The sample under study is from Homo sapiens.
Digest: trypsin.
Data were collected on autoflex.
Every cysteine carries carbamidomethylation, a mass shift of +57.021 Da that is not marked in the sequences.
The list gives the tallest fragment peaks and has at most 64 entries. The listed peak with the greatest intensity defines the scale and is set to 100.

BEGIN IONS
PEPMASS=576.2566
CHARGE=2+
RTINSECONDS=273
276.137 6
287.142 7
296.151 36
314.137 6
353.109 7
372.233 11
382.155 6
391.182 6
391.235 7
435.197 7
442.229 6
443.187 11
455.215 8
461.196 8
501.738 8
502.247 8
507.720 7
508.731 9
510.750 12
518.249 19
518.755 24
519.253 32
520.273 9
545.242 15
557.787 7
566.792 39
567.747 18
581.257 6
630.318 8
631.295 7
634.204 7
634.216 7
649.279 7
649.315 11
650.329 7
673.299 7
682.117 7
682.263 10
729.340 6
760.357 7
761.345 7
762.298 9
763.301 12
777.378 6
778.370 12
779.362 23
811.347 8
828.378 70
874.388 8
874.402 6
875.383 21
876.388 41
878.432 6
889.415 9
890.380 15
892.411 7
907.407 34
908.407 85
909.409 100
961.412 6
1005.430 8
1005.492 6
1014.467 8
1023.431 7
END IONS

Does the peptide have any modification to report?
No, none.

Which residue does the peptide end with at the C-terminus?
Lysine, i.e. K.

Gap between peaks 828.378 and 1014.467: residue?
Observed 186.089, residue mass 186.079, matched to tryptophan (W).

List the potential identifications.
- HWHQQCQK, probability 95%

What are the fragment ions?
[(435.20, "y3"), (828.38, "y6"), (1014.47, "y7"), (461.20, "b3"), (1005.43, "b7"), (811.35, "y6-NH3"), (443.19, "b3-H2O"), (296.15, "a2"), (567.75, "p-NH3 2+")]

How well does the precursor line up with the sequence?
Theoretical m/z 576.2618; mass error -9.0 ppm.

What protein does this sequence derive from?
2'-5'-oligoadenylate synthase 2 (OAS2, P29728), residues 205 to 212.

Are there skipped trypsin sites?
Zero missed sites.